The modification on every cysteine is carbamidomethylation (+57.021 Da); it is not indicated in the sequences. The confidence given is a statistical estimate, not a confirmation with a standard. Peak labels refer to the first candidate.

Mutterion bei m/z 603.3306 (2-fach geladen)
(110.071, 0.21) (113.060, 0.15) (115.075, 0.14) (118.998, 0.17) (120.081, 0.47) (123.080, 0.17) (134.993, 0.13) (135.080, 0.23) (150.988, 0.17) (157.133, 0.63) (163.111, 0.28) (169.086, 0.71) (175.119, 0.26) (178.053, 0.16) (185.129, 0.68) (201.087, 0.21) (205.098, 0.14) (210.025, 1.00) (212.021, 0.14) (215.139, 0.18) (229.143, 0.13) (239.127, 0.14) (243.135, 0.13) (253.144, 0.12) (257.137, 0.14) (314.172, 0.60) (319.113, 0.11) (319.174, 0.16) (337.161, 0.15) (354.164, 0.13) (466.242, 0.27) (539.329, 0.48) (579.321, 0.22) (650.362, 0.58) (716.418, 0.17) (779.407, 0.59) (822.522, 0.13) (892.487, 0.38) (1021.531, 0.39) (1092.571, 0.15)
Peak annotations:
b2: 185.129
a2: 157.133
b3: 314.172
y7: 779.407
y6: 650.362
F immonium: 120.081
y9: 1021.531
y8: 892.487
y4: 466.242
y1: 175.119
y5: 579.321
internal AE: 201.087
internal EL-CO: 215.139
y3: 319.174
y10: 1092.571
internal FG: 205.098
internal EL: 243.135
Assignment: LAELEALFGSR
Confidence in the match: 99%
Formula: C54H88N14O17; Monoisotopic mass: 1204.6452 Da; Mass error: +1.2 ppm; Matched intensity: 53%; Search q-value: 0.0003

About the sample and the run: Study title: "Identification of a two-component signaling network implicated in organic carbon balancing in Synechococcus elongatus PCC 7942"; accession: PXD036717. The sample was prepared from Synechococcus elongatus PCC 7942 = FACHB-805. Sample details: strain: PCC 7942; material: cells; genotype: sucrose export strain (CscB-SPS); extract: streptavidin-enriched biotinylated proteins; comparison: RpaA-APEX2 bait versus parent strain without fusion. The enzyme used for digestion was trypsin. Spectra were acquired on Q Exactive. Where isotope peaks gave a fragment's charge, it was converted to its singly charged m/z.